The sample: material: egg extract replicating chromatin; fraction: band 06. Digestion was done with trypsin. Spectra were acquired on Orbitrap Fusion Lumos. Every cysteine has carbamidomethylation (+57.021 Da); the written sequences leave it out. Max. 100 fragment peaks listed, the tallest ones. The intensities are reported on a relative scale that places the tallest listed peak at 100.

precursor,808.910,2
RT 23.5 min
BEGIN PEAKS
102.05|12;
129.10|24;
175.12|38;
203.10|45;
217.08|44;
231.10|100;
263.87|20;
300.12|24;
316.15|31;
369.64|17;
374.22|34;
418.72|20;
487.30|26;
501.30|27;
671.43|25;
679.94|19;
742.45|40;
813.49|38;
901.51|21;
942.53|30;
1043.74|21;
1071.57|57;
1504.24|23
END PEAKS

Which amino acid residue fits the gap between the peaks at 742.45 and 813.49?
Difference 71.04, in line with alanine (A) (residue mass 71.04).

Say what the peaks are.
y1 +R at 175.12; y3 +AQ at 374.22; y4 +I at 487.30; y6 +AI at 671.43; y7 +A at 742.45; y8 +A at 813.49; y9 +E at 942.53; y10 +E at 1071.57; b2 +TE at 231.10; b3-H2O at 300.12; a2 at 203.10; internal ES at 217.08; internal SEV at 316.15; immonium E at 102.05

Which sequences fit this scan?
TESEVEEAAAIIAQR (very high, 99%)

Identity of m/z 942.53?
For m/z 942.53, the assignment is y9: the last 9 residues (EAAAIIAQR), charge 1+.

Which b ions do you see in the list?
b2.

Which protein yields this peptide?
Drebrin (dbn1.L, A0A974DAZ4), residues 323 to 337; it is shared, with other genes numbering 3.